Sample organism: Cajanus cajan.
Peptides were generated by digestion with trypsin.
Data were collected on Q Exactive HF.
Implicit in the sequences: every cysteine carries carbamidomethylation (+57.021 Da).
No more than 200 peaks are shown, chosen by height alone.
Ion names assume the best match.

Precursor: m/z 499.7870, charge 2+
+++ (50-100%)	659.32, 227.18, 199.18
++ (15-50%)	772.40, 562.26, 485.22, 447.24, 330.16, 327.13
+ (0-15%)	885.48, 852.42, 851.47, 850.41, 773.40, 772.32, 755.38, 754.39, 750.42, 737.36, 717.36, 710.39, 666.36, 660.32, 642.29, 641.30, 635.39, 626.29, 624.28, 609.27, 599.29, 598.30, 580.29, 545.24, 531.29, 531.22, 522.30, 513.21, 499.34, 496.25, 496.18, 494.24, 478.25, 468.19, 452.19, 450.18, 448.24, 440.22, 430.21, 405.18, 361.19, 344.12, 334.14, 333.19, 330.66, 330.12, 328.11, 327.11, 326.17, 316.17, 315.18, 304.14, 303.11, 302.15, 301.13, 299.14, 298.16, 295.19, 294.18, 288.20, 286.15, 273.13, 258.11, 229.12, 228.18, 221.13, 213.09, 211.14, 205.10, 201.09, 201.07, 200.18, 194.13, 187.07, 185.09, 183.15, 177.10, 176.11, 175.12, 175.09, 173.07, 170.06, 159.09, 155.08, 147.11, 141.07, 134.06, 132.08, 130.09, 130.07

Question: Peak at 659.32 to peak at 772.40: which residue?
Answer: The gap comes to 113.08. The residue that fits is leucine or isoleucine (L/I), residue mass 113.08.

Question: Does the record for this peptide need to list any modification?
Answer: No reportable modification.

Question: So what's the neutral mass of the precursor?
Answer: In daltons, 997.559, from (m/z − 1.00728) × 2.

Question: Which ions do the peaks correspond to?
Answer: 130.09 -> y1-NH3+ | 147.11 -> y1+ | 159.09 -> W immonium | 183.15 -> internal-LP-CO | 185.09 -> internal-PD-CO | 199.18 -> a2+ | 200.18 -> a2+ M+1 | 211.14 -> internal-LP | 213.09 -> internal-PD | 227.18 -> b2+ | 228.18 -> b2+ M+1 | 273.13 -> internal-NW-CO | 301.13 -> internal-NW | 315.18 -> y2-H2O+ | 316.17 -> y2-NH3+ | 326.17 -> internal-LPD | 327.13 -> internal-PDN | 330.16 -> y5++ | 330.66 -> y5++ M+1 | 333.19 -> y2+ | 430.21 -> y3-NH3+ | 440.22 -> internal-LPDN | 447.24 -> y3+ | 448.24 -> y3+ M+1 | 513.21 -> internal-PDNW | 545.24 -> y4-NH3+ | 562.26 -> y4+ | 641.30 -> y5-H2O+ | 642.29 -> y5-NH3+ | 659.32 -> y5+ | 660.32 -> y5+ M+1 | 754.39 -> y6-H2O+ | 755.38 -> y6-NH3+ | 772.40 -> y6+ | 773.40 -> y6+ M+1 | 885.48 -> y7+

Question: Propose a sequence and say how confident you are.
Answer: LLLPDNWK
Reliability: 0.99

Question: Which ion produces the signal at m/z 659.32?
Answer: That's y5+ at m/z 659.32, in other words the last 5 residues (PDNWK), charge 1+.

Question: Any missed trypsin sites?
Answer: Count: 0.

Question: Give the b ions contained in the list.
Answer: b2.